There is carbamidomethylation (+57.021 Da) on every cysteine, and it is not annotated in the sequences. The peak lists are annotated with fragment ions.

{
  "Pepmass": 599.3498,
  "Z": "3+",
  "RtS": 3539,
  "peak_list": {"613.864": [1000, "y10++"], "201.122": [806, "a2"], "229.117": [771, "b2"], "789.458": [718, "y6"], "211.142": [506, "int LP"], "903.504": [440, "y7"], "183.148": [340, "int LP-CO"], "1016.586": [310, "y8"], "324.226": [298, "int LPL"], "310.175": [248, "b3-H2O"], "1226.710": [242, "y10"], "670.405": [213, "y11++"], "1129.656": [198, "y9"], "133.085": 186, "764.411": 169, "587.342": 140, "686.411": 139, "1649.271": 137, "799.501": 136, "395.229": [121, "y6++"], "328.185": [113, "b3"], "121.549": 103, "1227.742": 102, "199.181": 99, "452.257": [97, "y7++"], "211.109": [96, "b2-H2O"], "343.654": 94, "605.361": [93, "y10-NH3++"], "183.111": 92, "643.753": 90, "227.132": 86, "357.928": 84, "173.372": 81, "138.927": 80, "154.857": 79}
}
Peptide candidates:
1. EVVELPLINPELFKR [0.99]
Molecular formula: C84H138N20O23 | Explained intensity: 78% | Cleavages seen: 8 of 14 | Species: Caenorhabditis elegans | Precursor neutral mass: 1795.028 Da | Residues the ladder does not order: E1-V2, P10-R15

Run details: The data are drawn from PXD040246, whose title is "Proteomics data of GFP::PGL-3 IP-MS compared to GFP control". The sample under study is from Caenorhabditis elegans. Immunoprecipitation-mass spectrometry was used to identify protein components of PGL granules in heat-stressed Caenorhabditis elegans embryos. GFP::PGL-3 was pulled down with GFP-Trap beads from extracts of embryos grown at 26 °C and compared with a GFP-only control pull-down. The sample: material: embryos; treatment: heat stress (26 °C); extract: GFP-Trap immunoprecipitation. Proteolytic enzyme: trypsin. Spectra were recorded on Orbitrap Exploris 480 using HCD fragmentation.